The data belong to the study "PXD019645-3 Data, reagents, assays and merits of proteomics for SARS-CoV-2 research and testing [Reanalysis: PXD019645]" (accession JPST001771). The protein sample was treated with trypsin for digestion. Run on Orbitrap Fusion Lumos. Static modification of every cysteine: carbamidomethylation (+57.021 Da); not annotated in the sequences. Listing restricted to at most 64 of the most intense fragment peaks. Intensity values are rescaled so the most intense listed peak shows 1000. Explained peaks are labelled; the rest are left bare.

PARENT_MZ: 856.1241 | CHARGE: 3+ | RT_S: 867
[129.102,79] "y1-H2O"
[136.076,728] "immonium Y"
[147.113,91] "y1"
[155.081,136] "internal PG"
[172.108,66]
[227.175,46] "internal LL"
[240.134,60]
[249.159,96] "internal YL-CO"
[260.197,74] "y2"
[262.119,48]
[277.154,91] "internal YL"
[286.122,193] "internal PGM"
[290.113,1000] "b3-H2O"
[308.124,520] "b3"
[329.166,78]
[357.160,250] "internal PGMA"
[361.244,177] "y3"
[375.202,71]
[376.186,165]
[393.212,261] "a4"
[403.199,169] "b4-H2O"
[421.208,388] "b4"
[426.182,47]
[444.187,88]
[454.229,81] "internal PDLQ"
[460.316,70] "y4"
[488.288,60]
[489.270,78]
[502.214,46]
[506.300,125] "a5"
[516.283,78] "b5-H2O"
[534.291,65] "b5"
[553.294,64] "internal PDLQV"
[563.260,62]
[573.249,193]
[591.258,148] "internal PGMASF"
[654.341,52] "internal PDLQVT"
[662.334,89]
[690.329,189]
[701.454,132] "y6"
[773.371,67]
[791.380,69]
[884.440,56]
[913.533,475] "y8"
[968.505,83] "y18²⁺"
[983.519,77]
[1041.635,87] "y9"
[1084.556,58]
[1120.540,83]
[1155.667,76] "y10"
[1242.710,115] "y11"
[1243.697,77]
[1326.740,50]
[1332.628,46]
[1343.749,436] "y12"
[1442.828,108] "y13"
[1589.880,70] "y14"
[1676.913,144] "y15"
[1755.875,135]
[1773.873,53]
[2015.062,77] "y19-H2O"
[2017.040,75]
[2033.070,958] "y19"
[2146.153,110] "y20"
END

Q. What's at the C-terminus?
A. Lysine, K.

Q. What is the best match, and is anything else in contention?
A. GSYLLPGMASFVTSNKPDLQVTIK (99%)